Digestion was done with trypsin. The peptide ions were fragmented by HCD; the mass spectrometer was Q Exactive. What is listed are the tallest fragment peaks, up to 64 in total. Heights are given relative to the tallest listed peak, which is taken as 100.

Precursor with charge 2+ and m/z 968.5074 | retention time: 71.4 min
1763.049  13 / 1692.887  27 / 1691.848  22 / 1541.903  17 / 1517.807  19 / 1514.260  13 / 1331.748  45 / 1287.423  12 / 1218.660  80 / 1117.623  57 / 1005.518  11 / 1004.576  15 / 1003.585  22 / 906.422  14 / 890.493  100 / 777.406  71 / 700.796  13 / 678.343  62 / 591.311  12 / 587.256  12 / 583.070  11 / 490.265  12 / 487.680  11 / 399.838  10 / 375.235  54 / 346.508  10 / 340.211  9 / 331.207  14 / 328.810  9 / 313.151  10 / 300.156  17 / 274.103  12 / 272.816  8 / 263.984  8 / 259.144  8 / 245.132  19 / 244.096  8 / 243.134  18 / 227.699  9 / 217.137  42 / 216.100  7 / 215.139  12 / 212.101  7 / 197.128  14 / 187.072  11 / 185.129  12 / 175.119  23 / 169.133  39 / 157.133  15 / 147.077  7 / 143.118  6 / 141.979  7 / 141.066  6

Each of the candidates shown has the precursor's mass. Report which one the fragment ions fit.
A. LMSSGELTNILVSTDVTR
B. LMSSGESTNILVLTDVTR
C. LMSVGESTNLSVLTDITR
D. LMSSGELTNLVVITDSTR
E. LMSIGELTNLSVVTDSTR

Candidate A: LMSSGELTNILVSTDVTR. b and y ions with a match: 13 for A, 8 for B, 3 for C, 9 for D and 5 for E.

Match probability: 0.99
Labelled peaks: y1 = 175.119 | y3 = 375.235 | y4 = 490.265 | y5 = 591.311 | y6 = 678.343 | y7 = 777.406 | y8 = 890.493 | y9 = 1003.585 | y10 = 1117.623 | y11 = 1218.660 | y12 = 1331.748 | y14 = 1517.807 | b2 = 245.132 | y2-NH3 = 259.144 | b6-H2O = 587.256 | a2 = 217.137 | int(GE) = 187.072 | int(LT-H2O) = 197.128 | int(LT) = 215.139 | int(TN) = 216.100 | int(EL) = 243.134 | int(SGE) = 274.103 | int(GEL) = 300.156